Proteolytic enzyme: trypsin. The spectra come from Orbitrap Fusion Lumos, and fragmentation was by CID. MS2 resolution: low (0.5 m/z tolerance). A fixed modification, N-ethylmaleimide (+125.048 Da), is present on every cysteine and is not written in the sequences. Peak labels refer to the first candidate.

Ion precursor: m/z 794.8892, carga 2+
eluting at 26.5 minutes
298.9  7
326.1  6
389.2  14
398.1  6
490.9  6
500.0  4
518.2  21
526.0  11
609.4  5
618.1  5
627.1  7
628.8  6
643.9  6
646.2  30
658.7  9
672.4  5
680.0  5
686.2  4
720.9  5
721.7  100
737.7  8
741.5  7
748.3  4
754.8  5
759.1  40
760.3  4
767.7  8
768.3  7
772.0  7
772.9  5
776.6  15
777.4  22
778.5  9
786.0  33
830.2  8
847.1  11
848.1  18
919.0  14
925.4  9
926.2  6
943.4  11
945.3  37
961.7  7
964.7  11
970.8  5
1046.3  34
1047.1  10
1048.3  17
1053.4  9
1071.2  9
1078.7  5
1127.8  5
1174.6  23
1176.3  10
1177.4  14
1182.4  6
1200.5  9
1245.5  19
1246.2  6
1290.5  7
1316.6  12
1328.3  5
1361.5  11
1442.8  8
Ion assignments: y3 = 389.2; y4 = 518.2; y5 = 646.2; y6 = 759.1; y7 = 945.3; y8 = 1046.3; y9 = 1174.6; y10 = 1245.5; y11 = 1316.6; y11(2+) = 658.7; y13(2+) = 737.7; b8 = 830.2; b9 = 943.4; b10 = 1071.2; b11 = 1200.5; y4-H2O = 500.0; b4-H2O = 326.1; b5-NH3 = 398.1; b6-NH3 = 526.0; b7-NH3 = 627.1; b9-H2O = 925.4; b10-H2O = 1053.4; b11-H2O = 1182.4; precursor-H2O(2+) = 786.0; y6+i = 760.3
Proposed peptide: NGTAAQTWLQENQK
Confidence: 0.99
PTMs: none | Chemical formula: C67H105N21O24 | Theoretical neutral mass: 1587.7641 Da | Error: -0.2 ppm | Backbone bonds with an ion: 10 of 13 | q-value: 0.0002 | Precursor neutral mass: 1587.764 Da | Order taken from the database: G2-T3, N12-K14